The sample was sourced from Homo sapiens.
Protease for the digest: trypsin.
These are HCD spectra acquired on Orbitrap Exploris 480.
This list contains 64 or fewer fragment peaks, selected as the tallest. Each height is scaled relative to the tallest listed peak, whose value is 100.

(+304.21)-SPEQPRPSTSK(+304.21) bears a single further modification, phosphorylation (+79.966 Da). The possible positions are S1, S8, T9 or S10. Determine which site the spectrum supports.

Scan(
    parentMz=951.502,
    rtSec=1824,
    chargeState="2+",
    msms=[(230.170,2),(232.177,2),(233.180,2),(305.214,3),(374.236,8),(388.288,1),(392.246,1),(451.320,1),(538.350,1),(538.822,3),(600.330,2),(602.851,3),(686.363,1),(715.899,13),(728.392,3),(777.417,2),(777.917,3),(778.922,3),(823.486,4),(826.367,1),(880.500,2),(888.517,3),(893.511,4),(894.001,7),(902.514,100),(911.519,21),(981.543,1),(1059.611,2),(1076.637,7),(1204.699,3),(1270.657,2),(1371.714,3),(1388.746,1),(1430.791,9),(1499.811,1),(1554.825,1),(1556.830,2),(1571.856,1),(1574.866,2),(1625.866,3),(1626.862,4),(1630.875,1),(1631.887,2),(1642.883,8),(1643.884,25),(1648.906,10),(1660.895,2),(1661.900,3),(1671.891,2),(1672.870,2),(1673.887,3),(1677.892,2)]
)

For y10(2+) at 715.899, y7 at 1076.637 and y10 at 1430.791, S1 gives a match and placement on S8 gives none. y10(2+) at 715.899, y7 at 1076.637 and y10 at 1430.791 can be explained by S1 but not by T9. Take y10(2+) at 715.899, y7 at 1076.637 and y10 at 1430.791: this evidence fits S1 and not S10. The site turns out to be S1: (+304.21)-S(+79.97)PEQPRPSTSK(+304.21).

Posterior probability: 0.99
Assignments: 451.320 [y1], 538.350 [y2], 823.486 [y5], 1076.637 [y7], 538.822 [y7(2+)], 1204.699 [y8], 602.851 [y8(2+)], 1430.791 [y10], 715.899 [y10(2+)], 826.367 [b4], 1059.611 [y7-NH3], 600.330 [b3-H3PO4], 728.392 [b4-H3PO4], 981.543 [b6-H3PO4], 902.514 [prec-H3PO4(2+)], 305.214 [tag ion]